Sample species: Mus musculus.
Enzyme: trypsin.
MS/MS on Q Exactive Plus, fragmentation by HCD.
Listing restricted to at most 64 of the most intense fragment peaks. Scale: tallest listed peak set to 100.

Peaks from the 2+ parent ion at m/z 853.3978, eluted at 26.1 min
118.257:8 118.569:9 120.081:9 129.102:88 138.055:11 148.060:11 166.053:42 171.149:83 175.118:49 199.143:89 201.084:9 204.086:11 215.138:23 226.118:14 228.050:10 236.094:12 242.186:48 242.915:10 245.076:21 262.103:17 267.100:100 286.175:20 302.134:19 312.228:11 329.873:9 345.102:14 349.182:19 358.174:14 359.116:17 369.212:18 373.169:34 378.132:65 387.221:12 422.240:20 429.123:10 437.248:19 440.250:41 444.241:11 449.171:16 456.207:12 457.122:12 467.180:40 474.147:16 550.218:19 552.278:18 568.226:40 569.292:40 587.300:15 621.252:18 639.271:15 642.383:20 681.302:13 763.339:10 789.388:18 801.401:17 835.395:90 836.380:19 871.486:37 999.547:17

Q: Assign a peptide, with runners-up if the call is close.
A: VVLKSDTQQSEDNNE
Probability: 0.99

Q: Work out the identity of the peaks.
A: y1 = 148.06, y2 = 262.10, b2 = 199.14, b3 = 312.23, b6 = 642.38, b8 = 871.49, b9 = 999.55, y2-17 = 245.08, y3-17 = 359.12, y4-17 = 474.15, a2 = 171.15, internal TQQ = 358.17, internal LKSD = 444.24

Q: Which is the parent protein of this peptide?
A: Ankyrin-2 (Ank2, Q8C8R3), residues 3884 to 3898.